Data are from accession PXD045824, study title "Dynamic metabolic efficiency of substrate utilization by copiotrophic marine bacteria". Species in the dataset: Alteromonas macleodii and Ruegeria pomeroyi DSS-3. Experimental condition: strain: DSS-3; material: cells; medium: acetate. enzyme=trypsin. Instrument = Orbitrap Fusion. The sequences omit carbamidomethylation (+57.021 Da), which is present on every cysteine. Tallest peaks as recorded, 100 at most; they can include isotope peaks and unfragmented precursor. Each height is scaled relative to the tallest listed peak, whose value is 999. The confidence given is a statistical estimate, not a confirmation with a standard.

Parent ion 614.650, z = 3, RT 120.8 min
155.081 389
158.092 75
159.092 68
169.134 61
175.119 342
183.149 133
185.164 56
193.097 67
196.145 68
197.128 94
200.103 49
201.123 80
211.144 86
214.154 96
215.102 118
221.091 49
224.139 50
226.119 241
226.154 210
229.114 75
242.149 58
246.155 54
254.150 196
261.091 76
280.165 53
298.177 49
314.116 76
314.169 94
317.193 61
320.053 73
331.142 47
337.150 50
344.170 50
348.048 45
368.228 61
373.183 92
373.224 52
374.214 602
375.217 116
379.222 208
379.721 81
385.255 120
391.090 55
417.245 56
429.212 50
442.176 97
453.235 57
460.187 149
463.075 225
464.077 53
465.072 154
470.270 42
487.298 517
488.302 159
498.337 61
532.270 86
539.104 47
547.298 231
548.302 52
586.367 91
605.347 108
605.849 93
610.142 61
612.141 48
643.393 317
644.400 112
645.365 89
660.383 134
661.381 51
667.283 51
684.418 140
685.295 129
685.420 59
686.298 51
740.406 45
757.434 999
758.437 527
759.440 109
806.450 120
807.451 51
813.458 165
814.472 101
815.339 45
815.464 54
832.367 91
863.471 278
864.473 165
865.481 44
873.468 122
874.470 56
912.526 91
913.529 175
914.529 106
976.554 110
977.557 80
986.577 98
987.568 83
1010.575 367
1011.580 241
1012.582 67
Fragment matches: y1 = 175.12, y4 = 547.30, y5 = 660.38, y6 = 757.43, y6++ = 379.22, y8 = 913.53, y9 = 1010.58, b2 = 200.10, b3 = 331.14, b4 = 460.19, b6 = 685.30, b7 = 832.37, y1-NH3 = 158.09, y2-NH3 = 344.17, y6-NH3 = 740.41, b3-NH3 = 314.12, b4-H2O = 442.18, b6-H2O = 667.28, b7-NH3 = 815.34, internal PGV = 254.15, internal PLS-H2O = 280.17, internal PLS = 298.18, Imm-W = 159.09, y6++ isotope = 379.72, y4 isotope = 548.30, y5 isotope = 661.38, b6 isotope = 686.30, y6 isotope = 758.44, y6 2nd isotope = 759.44, y8 isotope = 914.53, y9 isotope = 1011.58, y9 2nd isotope = 1012.58
Ranked matches:
* QAMEPQFPGVPLSVWR, probability 99%
Source protein: Hydrolase, alpha/beta fold family (SPOA0436, Q5LKE5)
Position in protein: 154-169